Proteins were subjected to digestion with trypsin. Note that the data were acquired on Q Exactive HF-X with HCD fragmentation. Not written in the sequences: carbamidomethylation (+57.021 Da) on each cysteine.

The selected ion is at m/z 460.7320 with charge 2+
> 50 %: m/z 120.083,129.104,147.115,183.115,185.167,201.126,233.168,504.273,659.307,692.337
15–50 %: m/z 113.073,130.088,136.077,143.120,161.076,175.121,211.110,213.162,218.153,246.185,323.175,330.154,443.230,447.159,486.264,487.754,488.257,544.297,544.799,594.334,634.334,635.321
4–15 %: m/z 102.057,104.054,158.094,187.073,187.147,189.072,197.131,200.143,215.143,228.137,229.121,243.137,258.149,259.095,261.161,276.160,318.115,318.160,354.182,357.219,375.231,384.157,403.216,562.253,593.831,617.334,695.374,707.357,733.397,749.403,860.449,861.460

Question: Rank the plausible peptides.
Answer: EVGMEEVK
Assignment confidence: 99%

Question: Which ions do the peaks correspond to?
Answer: 102.06 a1; 104.05 Imm-M; 129.10 y1-H2O; 130.09 y1-NH3; 147.12 y1; 201.13 a2; 211.11 b2-H2O; 229.12 b2; 246.19 y2; 258.15 a3; 318.12 int. GME; 318.16 y5^2; 357.22 y3-H2O; 375.23 y3; 447.16 int. GMEE; 486.26 y4-H2O; 504.27 y4; 635.32 y5; 692.34 y6

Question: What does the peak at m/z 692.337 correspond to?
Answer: m/z 692.337 corresponds to y6, i.e. the last 6 residues (GMEEVK), charge 1+.

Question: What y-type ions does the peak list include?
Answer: y1, y2, y3, y4, y5 and y6.

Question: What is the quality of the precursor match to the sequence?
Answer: Error in ppm: +18.8 (calculated m/z 460.7233).

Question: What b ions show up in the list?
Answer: b2.